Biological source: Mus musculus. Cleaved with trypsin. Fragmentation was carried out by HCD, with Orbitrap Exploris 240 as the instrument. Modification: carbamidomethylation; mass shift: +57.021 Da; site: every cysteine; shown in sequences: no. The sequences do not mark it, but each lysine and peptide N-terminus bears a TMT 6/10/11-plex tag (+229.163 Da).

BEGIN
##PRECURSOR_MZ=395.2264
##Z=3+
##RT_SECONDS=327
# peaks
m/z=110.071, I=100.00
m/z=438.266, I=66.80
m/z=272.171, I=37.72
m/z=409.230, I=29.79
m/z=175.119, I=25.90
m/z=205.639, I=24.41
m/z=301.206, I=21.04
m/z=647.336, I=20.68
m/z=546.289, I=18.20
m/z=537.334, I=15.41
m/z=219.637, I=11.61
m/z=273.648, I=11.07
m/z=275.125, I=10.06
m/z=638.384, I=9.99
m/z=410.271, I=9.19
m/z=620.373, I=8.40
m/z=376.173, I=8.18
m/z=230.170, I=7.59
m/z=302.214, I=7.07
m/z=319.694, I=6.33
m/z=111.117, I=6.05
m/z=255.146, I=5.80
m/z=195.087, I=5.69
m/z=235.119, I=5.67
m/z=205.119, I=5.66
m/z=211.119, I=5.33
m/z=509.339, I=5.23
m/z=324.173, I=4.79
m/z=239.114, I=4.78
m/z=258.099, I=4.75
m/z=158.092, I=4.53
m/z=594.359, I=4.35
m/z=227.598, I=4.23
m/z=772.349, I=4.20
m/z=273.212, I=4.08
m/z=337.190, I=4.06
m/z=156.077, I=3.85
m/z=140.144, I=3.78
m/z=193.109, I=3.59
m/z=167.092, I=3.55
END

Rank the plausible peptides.
  AHVTHHPR (near certain, 99%)

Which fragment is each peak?
175.119 -> y1 | 272.171 -> y2 | 409.230 -> y3 | 205.119 -> y3²⁺ | 546.289 -> y4 | 273.648 -> y4²⁺ | 647.336 -> y5 | 324.173 -> y5²⁺ | 301.206 -> b1 | 438.266 -> b2 | 219.637 -> b2²⁺ | 537.334 -> b3 | 638.384 -> b4 | 319.694 -> b4²⁺ | 158.092 -> y1-NH3 | 255.146 -> y2-NH3 | 620.373 -> b4-H2O | 273.212 -> a1 | 410.271 -> a2 | 509.339 -> a3 | 211.119 -> internal TH-CO | 235.119 -> internal HP | 239.114 -> internal TH | 275.125 -> internal HH | 376.173 -> internal THH | 110.071 -> immonium H | 230.170 -> tag ion